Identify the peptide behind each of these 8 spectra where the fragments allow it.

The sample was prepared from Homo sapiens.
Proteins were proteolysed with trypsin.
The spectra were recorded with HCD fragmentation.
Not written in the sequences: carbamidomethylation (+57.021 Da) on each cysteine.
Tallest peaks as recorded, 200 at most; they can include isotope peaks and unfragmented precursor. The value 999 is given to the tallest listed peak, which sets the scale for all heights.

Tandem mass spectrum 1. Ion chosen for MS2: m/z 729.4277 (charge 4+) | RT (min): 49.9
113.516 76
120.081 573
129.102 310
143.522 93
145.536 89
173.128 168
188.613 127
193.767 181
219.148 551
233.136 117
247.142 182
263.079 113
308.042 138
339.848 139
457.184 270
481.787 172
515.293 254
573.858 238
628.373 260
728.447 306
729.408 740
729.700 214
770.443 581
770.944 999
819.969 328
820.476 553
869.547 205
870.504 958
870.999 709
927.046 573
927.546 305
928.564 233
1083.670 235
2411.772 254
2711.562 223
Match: VFKNPKFSILTVNNDITLLKLATPAR isolated at M+1 (85%) or VFKN(+0.98)PKFSILTVNNDITLLKLATPAR (5%)
A deamidated peptide is hard to tell from a heavier isotope of the unmodified one.
Fragment assignments, taking the likeliest candidate: 120.08 imm. F, 219.15 a2, 247.14 b2, 515.29 y5, 628.37 y6, 770.44 y14++, 770.94 y14++ 13C, 819.97 y15++, 820.48 y15++ 13C, 869.55 y8, 870.50 y16++, 871.00 y16++ 13C, 927.05 y17++, 927.55 y17++ 13C, 1083.67 y10

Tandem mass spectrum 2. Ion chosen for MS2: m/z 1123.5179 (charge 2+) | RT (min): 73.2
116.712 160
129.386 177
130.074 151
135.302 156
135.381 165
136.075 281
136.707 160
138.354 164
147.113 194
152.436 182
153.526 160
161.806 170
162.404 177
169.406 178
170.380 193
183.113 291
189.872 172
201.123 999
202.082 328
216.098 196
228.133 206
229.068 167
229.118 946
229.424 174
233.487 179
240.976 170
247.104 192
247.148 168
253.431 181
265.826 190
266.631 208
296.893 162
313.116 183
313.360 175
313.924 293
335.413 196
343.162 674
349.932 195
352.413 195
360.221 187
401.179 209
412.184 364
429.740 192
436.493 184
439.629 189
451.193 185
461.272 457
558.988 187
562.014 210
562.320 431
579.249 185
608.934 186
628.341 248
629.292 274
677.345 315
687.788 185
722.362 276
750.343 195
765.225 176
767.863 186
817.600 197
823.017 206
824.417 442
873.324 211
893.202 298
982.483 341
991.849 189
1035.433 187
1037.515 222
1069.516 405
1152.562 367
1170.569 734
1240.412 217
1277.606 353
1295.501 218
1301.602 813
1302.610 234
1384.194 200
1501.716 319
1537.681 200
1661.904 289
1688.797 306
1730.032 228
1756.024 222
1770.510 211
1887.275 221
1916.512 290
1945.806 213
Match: DLNSQADSLMTSSAFDTSQVK isolated at M+1 (90%)
Fragment assignments: 147.11 y1, 201.12 a2, 229.12 b2, 343.16 b3, 401.18 internal-NSQA, 412.18 b4-H2O, 461.27 y4, 562.32 y5, 629.29 b6, 677.35 y6, 824.42 y7, 982.48 y9, 1069.52 y10, 1152.56 y11-H2O, 1170.57 y11, 1301.60 y12, 1302.61 y12 13C, 1501.72 y14

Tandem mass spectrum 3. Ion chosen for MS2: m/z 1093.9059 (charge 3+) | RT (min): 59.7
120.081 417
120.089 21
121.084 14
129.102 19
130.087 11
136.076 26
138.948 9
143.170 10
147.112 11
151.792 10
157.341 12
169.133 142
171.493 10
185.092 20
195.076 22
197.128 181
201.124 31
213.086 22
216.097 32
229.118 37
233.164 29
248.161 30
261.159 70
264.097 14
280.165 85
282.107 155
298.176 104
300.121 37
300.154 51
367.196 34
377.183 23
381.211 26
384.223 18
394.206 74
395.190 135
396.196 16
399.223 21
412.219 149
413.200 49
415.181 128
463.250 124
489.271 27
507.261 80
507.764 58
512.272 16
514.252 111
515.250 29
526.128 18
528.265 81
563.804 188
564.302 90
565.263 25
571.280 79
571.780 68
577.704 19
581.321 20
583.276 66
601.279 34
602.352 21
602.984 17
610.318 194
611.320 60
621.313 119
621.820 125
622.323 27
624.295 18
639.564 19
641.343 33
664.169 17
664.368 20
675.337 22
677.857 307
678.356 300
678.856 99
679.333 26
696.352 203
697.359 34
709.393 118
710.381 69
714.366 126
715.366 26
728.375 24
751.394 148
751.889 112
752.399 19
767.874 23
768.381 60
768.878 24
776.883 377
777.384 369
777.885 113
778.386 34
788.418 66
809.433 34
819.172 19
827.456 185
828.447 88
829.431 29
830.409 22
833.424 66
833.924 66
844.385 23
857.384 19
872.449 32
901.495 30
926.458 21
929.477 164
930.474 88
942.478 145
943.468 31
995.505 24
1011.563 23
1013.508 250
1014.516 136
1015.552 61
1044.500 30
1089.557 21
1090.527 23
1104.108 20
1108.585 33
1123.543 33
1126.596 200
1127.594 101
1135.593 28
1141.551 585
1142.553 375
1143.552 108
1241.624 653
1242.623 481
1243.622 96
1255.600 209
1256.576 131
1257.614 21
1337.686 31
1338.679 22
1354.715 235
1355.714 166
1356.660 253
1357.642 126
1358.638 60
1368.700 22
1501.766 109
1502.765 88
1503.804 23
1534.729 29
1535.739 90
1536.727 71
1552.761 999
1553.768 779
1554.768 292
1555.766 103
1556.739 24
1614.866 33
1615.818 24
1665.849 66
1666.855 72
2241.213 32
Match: DPSITSILDALDIFLLPVTNPDGYVFSQTK (95%)
Fragment assignments: 120.08 imm. F, 121.08 imm. F 13C, 129.10 y1-H2O, 130.09 y1-NH3, 136.08 imm. Y, 147.11 y1, 169.13 internal-PV-CO, 185.09 a2, 195.08 b2-H2O, 197.13 internal-PV, 201.12 internal-SI, 213.09 b2, 216.10 internal-TN, 229.12 internal-LD, 233.16 internal-IF-CO, 248.16 y2, 261.16 internal-IF, 280.17 internal-PSI-H2O, 282.11 b3-H2O, 298.18 internal-PSI, 300.12 b3, 300.15 internal-LDA, 395.19 b4-H2O, 396.20 b4-H2O 13C, 399.22 internal-PSIT, 412.22 internal-PVTN, 413.20 b4, 415.18 internal-DALD, 463.25 y4, 489.27 internal-LDIF, 514.25 b5, 571.28 y10++, 571.78 y10++ 13C, 583.28 b6-H2O, 601.28 b6, 610.32 y5, 611.32 y5 13C, 624.30 internal-PVTNPD, 696.35 b7-H2O, 697.36 b7-H2O 13C, 709.39 y6, 714.37 b7, 715.37 b7 13C, 767.87 y14-H2O++, 768.38 y14-NH3++, 768.88 y14-NH3++ 13C, 776.88 y14++, 777.38 y14++ 13C, 777.89 y14++ 13C2, 778.39 y14++ 13C3, 809.43 b8-H2O, 827.46 b8, 833.42 y15++, 833.92 y15++ 13C, 872.45 y7, 929.48 y8, 930.47 y8 13C, 942.48 b9, 995.51 b10-H2O, 1013.51 b10, 1014.52 b10 13C, 1044.50 y9, 1108.59 b11-H2O, 1123.54 y10-H2O, 1126.60 b11, 1127.59 b11 13C, 1141.55 y10, 1142.55 y10 13C, 1143.55 y10 13C2, 1241.62 b12, 1242.62 b12 13C, 1243.62 b12 13C2, 1255.60 y11, 1354.72 b13, 1355.71 b13 13C, 1356.66 y12, 1501.77 b14, 1502.77 b14 13C, 1535.74 y14-NH3, 1552.76 y14, 1553.77 y14 13C, 1554.77 y14 13C2, 1555.77 y14 13C3, 1614.87 b15, 1665.85 y15, 1666.86 y15 13C

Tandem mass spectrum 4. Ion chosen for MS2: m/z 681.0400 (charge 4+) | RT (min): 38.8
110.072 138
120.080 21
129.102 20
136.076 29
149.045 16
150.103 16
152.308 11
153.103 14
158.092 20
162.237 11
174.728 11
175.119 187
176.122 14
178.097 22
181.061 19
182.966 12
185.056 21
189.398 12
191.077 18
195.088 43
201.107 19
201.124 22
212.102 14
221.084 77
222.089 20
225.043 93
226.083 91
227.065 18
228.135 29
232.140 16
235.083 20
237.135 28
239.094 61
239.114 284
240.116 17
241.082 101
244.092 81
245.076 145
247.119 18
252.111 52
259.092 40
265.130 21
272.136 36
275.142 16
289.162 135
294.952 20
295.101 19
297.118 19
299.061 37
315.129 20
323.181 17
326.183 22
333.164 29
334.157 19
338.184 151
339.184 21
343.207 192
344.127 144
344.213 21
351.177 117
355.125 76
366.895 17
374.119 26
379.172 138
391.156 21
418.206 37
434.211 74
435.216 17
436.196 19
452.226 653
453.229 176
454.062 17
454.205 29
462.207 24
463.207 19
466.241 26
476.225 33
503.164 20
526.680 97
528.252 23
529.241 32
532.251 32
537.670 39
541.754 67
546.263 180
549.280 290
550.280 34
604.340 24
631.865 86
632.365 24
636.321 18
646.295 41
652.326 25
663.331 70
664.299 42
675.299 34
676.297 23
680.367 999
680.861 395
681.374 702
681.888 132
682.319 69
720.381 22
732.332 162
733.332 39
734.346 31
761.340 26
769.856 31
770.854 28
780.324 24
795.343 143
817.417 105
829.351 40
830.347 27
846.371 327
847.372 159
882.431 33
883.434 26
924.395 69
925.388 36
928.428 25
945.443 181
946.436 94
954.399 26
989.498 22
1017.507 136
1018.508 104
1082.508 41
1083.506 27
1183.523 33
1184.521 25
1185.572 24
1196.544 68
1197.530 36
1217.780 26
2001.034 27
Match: THVNPMDEEENEVNHVNGEQENR isolated at M+1 (40%) or THVNPMDEEEN(+0.98)EVNHVNGEQENR (25%) or THVNPMDEEENEVN(+0.98)HVNGEQENR (20%)
Fragment assignments, taking the likeliest candidate: 110.07 imm. H, 158.09 y1-NH3, 175.12 y1, 176.12 y1 13C, 212.10 internal-NP, 226.08 internal-EN-H2O, 227.07 internal-DE-H2O, 237.14 internal-HV, 239.11 b2, 240.12 b2 13C, 241.08 internal-EE-H2O, 244.09 internal-EN, 245.08 internal-DE, 252.11 internal-NH, 259.09 internal-EE, 272.14 y2-NH3, 275.14 b5++, 289.16 y2, 297.12 internal-GEQ-H2O, 315.13 internal-GEQ, 338.18 b3, 339.18 b3 13C, 344.13 internal-PMD, 351.18 internal-HVN, 374.12 internal-DEE, 418.21 y3, 434.21 b4-H2O, 435.22 b4-H2O 13C, 452.23 b4, 453.23 b4 13C, 503.16 internal-DEEE, 528.25 y4-H2O, 529.24 y4-NH3, 532.25 b5-NH3, 541.75 y9++, 546.26 y4, 549.28 b5, 550.28 b5 13C, 675.30 y5, 676.30 y5 13C, 732.33 y6, 733.33 y6 13C, 761.34 y13-NH3++, 769.86 y13++, 795.34 b7, 829.35 y7-NH3, 830.35 y7-NH3 13C, 846.37 y7, 847.37 y7 13C, 924.40 b8, 945.44 y8, 954.40 y16-H2O++, 1082.51 y9, 1083.51 y9 13C, 1196.54 y10

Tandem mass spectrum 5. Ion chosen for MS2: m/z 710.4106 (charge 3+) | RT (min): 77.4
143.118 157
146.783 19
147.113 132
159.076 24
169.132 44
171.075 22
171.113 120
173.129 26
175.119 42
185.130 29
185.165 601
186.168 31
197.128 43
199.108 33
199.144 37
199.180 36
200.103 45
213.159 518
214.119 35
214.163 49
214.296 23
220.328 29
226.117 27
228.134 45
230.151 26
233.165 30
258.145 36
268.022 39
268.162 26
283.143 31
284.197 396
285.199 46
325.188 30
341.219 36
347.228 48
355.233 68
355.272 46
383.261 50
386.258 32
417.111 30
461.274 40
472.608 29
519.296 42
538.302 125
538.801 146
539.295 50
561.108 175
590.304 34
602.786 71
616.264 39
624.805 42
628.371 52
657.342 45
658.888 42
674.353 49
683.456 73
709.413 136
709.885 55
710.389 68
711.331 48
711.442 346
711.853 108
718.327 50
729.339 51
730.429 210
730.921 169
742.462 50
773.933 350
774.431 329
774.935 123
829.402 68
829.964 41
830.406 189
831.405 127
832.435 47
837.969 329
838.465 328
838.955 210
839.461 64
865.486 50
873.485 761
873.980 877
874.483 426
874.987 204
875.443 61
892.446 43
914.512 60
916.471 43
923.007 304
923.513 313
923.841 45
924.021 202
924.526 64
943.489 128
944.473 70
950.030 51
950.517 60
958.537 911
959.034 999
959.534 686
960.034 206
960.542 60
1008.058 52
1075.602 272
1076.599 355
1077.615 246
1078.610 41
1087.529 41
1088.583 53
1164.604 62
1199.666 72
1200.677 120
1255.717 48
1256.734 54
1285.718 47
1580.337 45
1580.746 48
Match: LVAVAQSGFPLRVESINTVK isolated at M+1 (90%)
Fragment assignments: 143.12 internal-VA-CO, 147.11 y1, 171.11 internal-VA, 185.17 a2, 186.17 a2 13C, 200.10 internal-AQ, 213.16 b2, 214.16 b2 13C, 228.13 internal-IN, 284.20 b3, 285.20 b3 13C, 341.22 internal-VAVA, 347.23 y3, 355.27 a4, 383.26 b4, 461.27 y4, 628.37 y11++, 730.43 y13++, 773.93 y14++, 774.43 y14++ 13C, 774.94 y14++ 13C2, 837.97 y15++, 838.47 y15++ 13C, 873.49 b9, 874.48 b9 13C, 914.51 y17-NH3++, 923.01 y17++, 923.51 y17++ 13C, 924.02 y17++ 13C2, 924.53 y17++ 13C3, 950.03 y18-NH3++, 958.54 y18++, 959.03 y18++ 13C, 959.53 y18++ 13C2, 960.03 y18++ 13C3, 1008.06 y19++, 1255.72 y11

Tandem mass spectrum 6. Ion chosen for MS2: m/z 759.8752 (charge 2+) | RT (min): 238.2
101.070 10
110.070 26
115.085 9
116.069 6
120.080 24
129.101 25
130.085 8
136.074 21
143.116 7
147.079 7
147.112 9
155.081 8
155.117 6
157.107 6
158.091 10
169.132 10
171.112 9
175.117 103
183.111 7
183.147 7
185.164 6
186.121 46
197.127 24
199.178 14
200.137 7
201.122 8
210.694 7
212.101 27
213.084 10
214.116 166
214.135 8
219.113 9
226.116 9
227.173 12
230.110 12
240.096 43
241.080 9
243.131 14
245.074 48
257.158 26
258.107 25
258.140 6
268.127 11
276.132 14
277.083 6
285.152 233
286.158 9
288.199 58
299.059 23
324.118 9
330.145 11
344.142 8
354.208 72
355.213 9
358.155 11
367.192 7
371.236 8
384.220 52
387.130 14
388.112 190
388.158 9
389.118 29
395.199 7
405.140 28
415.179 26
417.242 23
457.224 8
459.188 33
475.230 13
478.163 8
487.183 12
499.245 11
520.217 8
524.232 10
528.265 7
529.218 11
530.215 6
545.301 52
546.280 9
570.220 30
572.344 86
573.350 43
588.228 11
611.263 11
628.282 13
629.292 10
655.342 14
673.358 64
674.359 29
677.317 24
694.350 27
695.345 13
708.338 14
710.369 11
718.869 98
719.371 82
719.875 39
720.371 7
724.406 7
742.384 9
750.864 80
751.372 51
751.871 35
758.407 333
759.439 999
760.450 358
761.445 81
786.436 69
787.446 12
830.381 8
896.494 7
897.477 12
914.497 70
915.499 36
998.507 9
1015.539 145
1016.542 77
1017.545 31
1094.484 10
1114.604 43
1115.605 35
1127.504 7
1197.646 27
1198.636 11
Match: QEM(+15.99)VTQLQQELR (99%)
Fragment assignments: 101.07 a1, 157.11 y1-H2O, 158.09 y1-NH3, 175.12 y1, 183.11 internal-VT-H2O, 201.12 internal-VT, 230.11 a2, 240.10 b2-H2O, 241.08 b2-NH3, 243.13 internal-EL, 258.11 b2, 277.08 internal-EM(+15.99), 288.20 y2, 387.13 b3-H2O, 388.11 b3-NH3, 389.12 b3-NH3 13C, 405.14 b3, 417.24 y3, 487.18 b4-NH3, 499.25 internal-LQQE, 528.27 y4-NH3, 545.30 y4, 588.23 b5-NH3, 655.34 y5-H2O, 673.36 y5, 674.36 y5 13C, 750.86 prec-H2O++, 751.37 prec-H2O++ 13C, 751.87 prec-H2O++ 13C2, 786.44 y6, 787.45 y6 13C, 896.49 y7-H2O, 897.48 y7-NH3, 914.50 y7, 915.50 y7 13C, 998.51 y8-NH3, 1015.54 y8, 1016.54 y8 13C, 1017.55 y8 13C2, 1114.60 y9, 1115.61 y9 13C, 1197.65 y10-CH4SO

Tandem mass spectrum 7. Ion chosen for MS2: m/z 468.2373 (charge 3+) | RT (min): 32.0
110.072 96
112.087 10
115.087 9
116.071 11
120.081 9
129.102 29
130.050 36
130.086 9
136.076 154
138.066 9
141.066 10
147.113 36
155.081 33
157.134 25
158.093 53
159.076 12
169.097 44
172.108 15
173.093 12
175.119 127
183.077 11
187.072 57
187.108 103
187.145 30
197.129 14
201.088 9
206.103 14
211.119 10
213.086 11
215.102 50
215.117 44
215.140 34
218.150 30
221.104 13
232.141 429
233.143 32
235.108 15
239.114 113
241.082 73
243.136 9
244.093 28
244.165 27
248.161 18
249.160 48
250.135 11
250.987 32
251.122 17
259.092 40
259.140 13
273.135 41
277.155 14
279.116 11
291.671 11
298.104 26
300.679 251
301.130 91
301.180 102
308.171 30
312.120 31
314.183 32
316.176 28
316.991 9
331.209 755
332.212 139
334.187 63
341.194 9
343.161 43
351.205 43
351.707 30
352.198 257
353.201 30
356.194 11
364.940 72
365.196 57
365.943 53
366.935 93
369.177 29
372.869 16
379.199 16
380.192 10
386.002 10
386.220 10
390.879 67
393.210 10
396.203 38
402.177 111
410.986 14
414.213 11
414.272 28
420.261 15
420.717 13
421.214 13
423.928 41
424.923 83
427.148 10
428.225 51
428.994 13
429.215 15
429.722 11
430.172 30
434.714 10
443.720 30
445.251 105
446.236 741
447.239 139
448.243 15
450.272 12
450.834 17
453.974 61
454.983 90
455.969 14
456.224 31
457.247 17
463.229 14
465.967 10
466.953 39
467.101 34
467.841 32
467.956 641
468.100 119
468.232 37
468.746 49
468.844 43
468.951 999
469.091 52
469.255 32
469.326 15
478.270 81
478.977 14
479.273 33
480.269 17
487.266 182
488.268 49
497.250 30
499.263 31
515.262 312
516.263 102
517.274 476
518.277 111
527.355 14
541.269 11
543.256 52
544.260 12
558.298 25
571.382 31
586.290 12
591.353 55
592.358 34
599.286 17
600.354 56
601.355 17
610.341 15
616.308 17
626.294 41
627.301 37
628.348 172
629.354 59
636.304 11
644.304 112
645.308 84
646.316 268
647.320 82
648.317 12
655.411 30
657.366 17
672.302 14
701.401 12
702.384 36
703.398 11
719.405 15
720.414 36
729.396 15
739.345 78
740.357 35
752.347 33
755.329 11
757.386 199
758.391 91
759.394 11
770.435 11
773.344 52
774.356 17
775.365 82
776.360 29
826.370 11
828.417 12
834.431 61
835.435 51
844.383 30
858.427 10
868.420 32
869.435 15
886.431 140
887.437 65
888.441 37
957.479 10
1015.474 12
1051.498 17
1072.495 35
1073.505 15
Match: LTHYIEEAN(+0.98)VGR (99%)
Fragment assignments: 110.07 imm. H, 112.09 imm. R-NH3, 136.08 imm. Y, 158.09 y1-NH3, 159.08 internal-AN(+0.98)-CO, 173.09 internal-EA-CO, 175.12 y1, 183.08 internal-EA-H2O, 187.07 internal-AN(+0.98), 187.11 internal-N(+0.98)V-CO, 187.15 a2, 197.13 b2-H2O, 201.09 internal-EA, 211.12 internal-TH-CO, 215.10 internal-N(+0.98)V, 215.12 y2-NH3, 215.14 b2, 221.10 internal-TH-H2O, 232.14 y2, 233.14 y2 13C, 239.11 internal-TH, 241.08 internal-EE-H2O, 243.14 internal-IE, 249.16 internal-YI-CO, 259.09 internal-EE, 259.14 y5++, 273.14 internal-HY-CO, 277.16 internal-YI, 301.13 internal-HY, 314.18 y3-NH3, 331.21 y3, 332.21 y3 13C, 334.19 b3-H2O, 343.16 internal-AN(+0.98)VG, 352.20 b3, 353.20 b3 13C, 379.20 b6++, 402.18 internal-THY, 414.21 internal-HYI, 428.23 y4-H2O, 434.71 b7-H2O++, 443.72 b7++, 446.24 y4, 447.24 y4 13C, 448.24 y4 13C2, 487.27 a4, 488.27 a4 13C, 497.25 b4-H2O, 515.26 b4, 516.26 b4 13C, 517.27 y5, 518.28 y5 13C, 543.26 internal-HYIE, 544.26 internal-HYIE 13C, 586.29 b10++, 600.35 a5, 601.36 a5 13C, 610.34 b5-H2O, 628.35 b5, 629.35 b5 13C, 636.30 y11-H2O++, 646.32 y6, 647.32 y6 13C, 729.40 a6, 757.39 b6, 758.39 b6 13C, 759.39 b6 13C2, 775.37 y7, 868.42 b7-H2O, 886.43 b7, 887.44 b7 13C, 888.44 b7 13C2, 1051.50 y9, 1072.50 b9, 1073.51 b9 13C

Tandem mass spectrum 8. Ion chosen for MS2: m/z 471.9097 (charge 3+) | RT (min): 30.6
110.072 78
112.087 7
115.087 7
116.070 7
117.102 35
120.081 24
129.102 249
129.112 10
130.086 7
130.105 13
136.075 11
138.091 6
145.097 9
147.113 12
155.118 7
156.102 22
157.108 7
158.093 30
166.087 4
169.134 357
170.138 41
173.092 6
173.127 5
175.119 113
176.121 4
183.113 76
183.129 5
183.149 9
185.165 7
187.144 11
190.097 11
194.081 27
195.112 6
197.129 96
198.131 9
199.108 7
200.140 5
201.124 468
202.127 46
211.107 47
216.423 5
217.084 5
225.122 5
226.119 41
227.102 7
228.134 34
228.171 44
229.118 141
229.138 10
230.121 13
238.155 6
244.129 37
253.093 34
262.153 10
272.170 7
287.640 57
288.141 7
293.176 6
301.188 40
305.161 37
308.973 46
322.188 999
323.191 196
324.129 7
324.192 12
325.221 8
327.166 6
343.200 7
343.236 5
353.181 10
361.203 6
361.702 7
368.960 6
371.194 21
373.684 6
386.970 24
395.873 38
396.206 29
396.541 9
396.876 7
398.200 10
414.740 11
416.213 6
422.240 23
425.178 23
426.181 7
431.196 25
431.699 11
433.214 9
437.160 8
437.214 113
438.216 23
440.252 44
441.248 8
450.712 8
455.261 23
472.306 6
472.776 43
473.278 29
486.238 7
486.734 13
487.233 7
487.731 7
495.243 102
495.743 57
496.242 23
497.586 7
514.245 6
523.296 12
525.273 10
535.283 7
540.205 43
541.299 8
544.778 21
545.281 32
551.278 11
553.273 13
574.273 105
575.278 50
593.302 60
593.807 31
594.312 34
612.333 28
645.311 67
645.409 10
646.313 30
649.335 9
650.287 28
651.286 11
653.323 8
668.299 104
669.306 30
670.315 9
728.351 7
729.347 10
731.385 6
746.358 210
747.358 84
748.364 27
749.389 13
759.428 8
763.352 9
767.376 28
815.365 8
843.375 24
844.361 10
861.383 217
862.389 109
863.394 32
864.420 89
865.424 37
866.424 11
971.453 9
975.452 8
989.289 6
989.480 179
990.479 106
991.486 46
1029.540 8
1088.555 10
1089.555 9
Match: VQ(+0.98)PVKDTAHDFR (90%) or VQPVKDTAHDFR isolated at M+1 (10%)
A deamidated peptide is hard to tell from a heavier isotope of the unmodified one.
Fragment assignments, taking the likeliest candidate: 110.07 imm. H, 112.09 imm. R-NH3, 120.08 imm. F, 129.11 imm. R, 145.10 internal-TA-CO, 157.11 y1-H2O, 158.09 y1-NH3, 169.13 internal-PV-CO, 170.14 internal-PV-CO 13C, 173.09 internal-TA, 175.12 y1, 176.12 y1 13C, 197.13 internal-PV, 198.13 internal-PV 13C, 199.11 internal-Q(+0.98)P-CO, 201.12 a2, 202.13 a2 13C, 211.11 b2-H2O, 217.08 internal-DT, 227.10 internal-Q(+0.98)P, 228.17 internal-VK, 229.12 b2, 230.12 b2 13C, 244.13 internal-KD, 253.09 internal-HD, 287.64 y4++, 288.14 y4++ 13C, 305.16 y2-NH3, 322.19 y2, 323.19 y2 13C, 324.13 internal-AHD, 324.19 y2 13C2, 325.22 internal-PVK, 343.20 internal-VKD, 373.68 y6++, 395.87 y10+++, 396.21 y10+++ 13C, 396.54 y10+++ 13C2, 396.88 y10+++ 13C3, 416.21 internal-KDTA, 425.18 internal-DTAH, 426.18 internal-DTAH 13C, 431.20 y7++, 431.70 y7++ 13C, 437.21 y3, 438.22 y3 13C, 440.25 internal-PVKD, 486.24 y8-H2O++, 486.73 y8-NH3++, 487.23 y8-NH3++ 13C, 487.73 y8-NH3++ 13C2, 495.24 y8++, 495.74 y8++ 13C, 496.24 y8++ 13C2, 541.30 internal-PVKDT, 544.78 y9++, 574.27 y4, 575.28 y4 13C, 593.30 y10++, 593.81 y10++ 13C, 594.31 y10++ 13C2, 612.33 internal-PVKDTA, 645.31 y5, 646.31 y5 13C, 728.35 y6-H2O, 746.36 y6, 747.36 y6 13C, 748.36 y6 13C2, 843.38 y7-H2O, 844.36 y7-NH3, 861.38 y7, 862.39 y7 13C, 863.39 y7 13C2, 989.48 y8, 990.48 y8 13C, 991.49 y8 13C2, 1088.56 y9, 1089.56 y9 13C